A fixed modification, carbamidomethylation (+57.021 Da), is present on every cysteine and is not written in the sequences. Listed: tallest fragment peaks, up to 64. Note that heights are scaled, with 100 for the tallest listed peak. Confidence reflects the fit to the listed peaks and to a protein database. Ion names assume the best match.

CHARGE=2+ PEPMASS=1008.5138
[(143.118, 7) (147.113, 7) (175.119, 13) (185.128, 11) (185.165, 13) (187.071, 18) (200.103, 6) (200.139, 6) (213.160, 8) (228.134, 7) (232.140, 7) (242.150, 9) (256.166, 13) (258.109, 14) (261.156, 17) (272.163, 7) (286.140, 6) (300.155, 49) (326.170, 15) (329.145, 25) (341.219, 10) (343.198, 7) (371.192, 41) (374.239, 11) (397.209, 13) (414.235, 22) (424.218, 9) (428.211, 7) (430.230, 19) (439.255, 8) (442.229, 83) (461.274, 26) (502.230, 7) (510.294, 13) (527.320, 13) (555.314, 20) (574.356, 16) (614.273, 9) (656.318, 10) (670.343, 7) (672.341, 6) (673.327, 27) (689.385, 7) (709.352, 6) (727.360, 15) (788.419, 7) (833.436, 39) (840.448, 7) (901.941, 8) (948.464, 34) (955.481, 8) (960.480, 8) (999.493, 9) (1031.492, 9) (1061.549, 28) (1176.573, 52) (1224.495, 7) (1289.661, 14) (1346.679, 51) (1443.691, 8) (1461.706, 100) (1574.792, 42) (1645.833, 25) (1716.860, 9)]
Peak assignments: y1+ +K (147.11) | y2+ +N (261.16) | y3+ +L (374.24) | y4+ +S (461.27) | y5+ +L (574.36) | y6+ +D (689.39) | y8+ +GS (833.44) | y9+ +D (948.46) | y10+ +L (1061.55) | y11+ +D (1176.57) | y12+ +L (1289.66) | y13+ +G (1346.68) | y14+ +N(deam) (1461.71) | y15+ +I (1574.79) | y16+ +A (1645.83) | y17+ +A (1716.86) | b2+ +GE (187.07) | b3+ +I (300.16) | b4+ +A (371.19) | b5+ +A (442.23) | b6+ +I (555.31) | b7+ +N(deam) (670.34) | b8+ +G (727.36) | b9+ +L (840.45) | b10+ +D (955.48) | y14-H2O+ (1443.69) | b5-H2O+ (424.22) | b8-H2O+ (709.35) | a3+ (272.16) | a4+ (343.20) | a5+ (414.24) | a6+ (527.32) | int IA (185.13) | int LN-CO (200.14) | int LN (228.13) | int IAA (256.17) | int IN(deam)G (286.14)
Hits:
* GEIAAIN(deam)GLDLDGSDLSLNK [confident]
Molecular formula: C85H142N22O34; Precursor mass error: +3.6 ppm; Observed mass: 2015.013 Da

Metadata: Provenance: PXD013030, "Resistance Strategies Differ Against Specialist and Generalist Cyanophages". Recorded for this sample: organism: Synechococcus; treatment: cyanophage infection. The enzyme used for digestion was trypsin. Instrument: Q Exactive, HCD.